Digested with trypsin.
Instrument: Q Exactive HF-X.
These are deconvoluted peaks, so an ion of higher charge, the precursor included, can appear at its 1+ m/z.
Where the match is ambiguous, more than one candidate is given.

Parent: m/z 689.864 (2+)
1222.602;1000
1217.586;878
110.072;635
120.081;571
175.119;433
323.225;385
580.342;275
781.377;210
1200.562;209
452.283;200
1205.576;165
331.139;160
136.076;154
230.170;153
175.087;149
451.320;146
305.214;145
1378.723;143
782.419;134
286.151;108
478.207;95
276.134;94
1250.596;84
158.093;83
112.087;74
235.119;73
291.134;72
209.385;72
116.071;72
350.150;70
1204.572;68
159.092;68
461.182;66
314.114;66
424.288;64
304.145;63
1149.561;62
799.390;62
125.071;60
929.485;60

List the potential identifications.
[+304.2071]-FQW[+15.9949]FFQR (0.90)

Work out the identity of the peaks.
112.09 Imm-R-NH3, 120.08 Imm-F, 158.09 y_1-NH3, 159.09 Imm-W, 175.12 y_1, 286.15 y_2-NH3, 305.21 tag ion, 424.29 a_1, 452.28 b_1, 478.21 internal QW[+15.9949]F, 580.34 b_2, 782.42 b_3, 799.39 y_5, 929.49 b_4, 1378.72 precursor

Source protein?
Myomesin-3 (MYOM3, Q5VTT5), residues 1151 to 1157.

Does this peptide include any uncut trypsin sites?
No missed sites.

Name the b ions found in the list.
b1, b2, b3 and b4.

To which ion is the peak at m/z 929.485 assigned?
m/z 929.485 is assigned as b_4, that is, the first 4 residues (FQWF), charge 1+.